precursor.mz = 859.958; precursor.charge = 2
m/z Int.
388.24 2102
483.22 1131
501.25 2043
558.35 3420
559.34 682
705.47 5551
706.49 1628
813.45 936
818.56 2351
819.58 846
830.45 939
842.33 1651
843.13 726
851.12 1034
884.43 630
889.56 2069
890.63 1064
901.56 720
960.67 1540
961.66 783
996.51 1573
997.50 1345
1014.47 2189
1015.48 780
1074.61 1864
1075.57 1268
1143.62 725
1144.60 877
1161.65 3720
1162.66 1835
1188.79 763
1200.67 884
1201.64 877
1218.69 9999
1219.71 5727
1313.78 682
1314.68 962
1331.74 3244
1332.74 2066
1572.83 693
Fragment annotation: y(5) (558.35), y(6) (705.47), y(7) (818.56), y(8) (889.56), y(9) (960.67), y(10) (1074.61), y(11) (1161.65), y(12) (1218.69), y(13) (1331.74), b(6) (501.25), b(10) (830.45), b(11) (901.56), b(12) (1014.47), b(17) (1572.83), b(6)-H2O (483.22), b(10)-NH3 (813.45), b(11)-NH3 (884.43), b(12)-H2O (996.51), b(13)-NH3 (1144.60), b(15)-NH3 (1314.68), y(3) or b(5) (388.24), y(12)-H2O or b(14)-H2O (1200.67), p-H2O++ (851.12), y(5) M+1 (559.34), y(6) M+1 (706.49), y(7) M+1 (819.58), y(8) M+1 (890.63), y(9) M+1 (961.66), b(12) M+1 (1015.48), y(10) M+1 (1075.57), y(11) M+1 (1162.66), y(12) M+1 (1219.71), y(13) M+1 (1332.74)
Proposed peptide: GGSDAIGSNAAIFGILQK
Match probability: 99%
Could also be: nothing close
Modifications: none; Chemical formula: C75H123N21O25; Explained intensity: 91%; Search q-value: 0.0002; Stretches of unproven order: G1-A5, G14-Q17

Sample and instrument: Sample details: run type: fraction series; organism: Methanosaeta and Candidatus Velamenicoccus archaeovorus (enrichment culture); material: cells; medium: methanogenic medium with limonene as carbon source; extract: 10 000 S pellet (10kS cells); fraction: gel slice 02. The protease here was trypsin. The instrument in this experiment was LTQ Orbitrap Velos; ions were fragmented by CID. Low-resolution MS/MS; allow 0.5 m/z on fragment masses.